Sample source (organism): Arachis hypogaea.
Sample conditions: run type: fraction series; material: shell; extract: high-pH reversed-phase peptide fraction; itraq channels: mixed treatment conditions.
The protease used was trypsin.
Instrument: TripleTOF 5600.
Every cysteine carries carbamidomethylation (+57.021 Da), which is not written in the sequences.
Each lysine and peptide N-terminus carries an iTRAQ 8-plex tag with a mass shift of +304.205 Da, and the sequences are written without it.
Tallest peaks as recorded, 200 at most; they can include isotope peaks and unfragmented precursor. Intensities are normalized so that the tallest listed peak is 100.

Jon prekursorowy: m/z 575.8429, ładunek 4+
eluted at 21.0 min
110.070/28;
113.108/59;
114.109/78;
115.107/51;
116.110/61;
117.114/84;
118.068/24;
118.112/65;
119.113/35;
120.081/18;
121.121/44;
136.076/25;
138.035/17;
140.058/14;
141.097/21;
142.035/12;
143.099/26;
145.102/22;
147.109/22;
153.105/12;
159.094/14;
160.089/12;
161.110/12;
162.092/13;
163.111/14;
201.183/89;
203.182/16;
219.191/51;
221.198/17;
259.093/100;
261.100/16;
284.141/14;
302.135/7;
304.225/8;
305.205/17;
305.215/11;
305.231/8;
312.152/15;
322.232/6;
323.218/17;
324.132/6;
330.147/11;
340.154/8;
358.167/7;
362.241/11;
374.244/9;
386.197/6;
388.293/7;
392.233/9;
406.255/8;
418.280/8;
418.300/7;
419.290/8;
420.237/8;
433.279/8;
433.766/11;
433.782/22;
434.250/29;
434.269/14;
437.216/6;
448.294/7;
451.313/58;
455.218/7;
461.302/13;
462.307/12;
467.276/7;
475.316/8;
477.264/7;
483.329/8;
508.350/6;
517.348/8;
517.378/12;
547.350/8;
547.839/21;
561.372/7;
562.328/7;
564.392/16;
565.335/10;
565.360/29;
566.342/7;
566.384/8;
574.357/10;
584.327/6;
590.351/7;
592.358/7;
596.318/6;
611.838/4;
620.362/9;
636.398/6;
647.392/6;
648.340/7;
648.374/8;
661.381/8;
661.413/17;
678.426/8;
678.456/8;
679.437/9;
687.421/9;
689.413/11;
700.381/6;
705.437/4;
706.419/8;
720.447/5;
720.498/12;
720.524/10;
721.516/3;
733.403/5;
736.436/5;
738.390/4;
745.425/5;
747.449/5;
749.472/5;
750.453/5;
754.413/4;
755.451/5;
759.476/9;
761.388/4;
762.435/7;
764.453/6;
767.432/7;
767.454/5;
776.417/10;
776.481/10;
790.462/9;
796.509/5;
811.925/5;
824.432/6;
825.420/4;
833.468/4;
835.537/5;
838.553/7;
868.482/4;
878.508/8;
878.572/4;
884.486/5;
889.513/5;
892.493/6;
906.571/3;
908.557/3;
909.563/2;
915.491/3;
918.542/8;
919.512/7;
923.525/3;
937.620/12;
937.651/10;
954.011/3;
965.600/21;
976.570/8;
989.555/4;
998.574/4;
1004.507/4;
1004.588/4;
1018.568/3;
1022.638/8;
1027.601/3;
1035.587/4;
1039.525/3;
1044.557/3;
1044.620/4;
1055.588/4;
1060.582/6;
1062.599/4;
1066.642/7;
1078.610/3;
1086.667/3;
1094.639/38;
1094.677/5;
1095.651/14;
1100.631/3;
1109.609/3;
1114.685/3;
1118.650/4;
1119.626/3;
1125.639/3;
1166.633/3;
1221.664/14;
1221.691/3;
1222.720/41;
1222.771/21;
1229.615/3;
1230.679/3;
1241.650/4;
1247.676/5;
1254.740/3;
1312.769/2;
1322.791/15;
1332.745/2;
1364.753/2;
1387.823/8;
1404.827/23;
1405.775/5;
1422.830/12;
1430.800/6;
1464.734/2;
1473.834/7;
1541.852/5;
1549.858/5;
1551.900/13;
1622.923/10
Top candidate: EKVEQVTEALNK [0.99]
Modifications: only the fixed ones
Elemental formula: C80[13C]21H174N25[15N]3O31
Calculated monoisotopic mass: 2299.3515 Da
Precursor mass error: -3.9 ppm
Matched intensity: 34%
Bonds covered: 10 of 11
Species: Arachis hypogaea
Measured neutral mass: 2299.342 Da
Order not shown by the fragments: V3-E4
Peak identities: tag reporter at 113.108; tag reporter at 114.109; tag reporter at 115.107; tag reporter at 116.110; tag reporter at 117.114; tag reporter at 118.112; tag reporter at 119.113; tag reporter at 121.121; int. TEA at 302.135; tag ion at 305.215; a1 at 406.255; b2^2 at 433.782; b1 at 434.250; y1 at 451.313; y2-H2O at 547.350; b4^2 at 547.839; y2 at 565.360; b6^2 at 661.413; y3 at 678.456; y4 at 749.472; b8-H2O^2 at 767.432; prec^3 at 767.454; a2 at 838.553; y5 at 878.508; a3 at 937.620; b4 at 1094.677; b5 at 1222.720; b7-H2O at 1404.827; b7 at 1422.830; b8 at 1551.900; b9 at 1622.923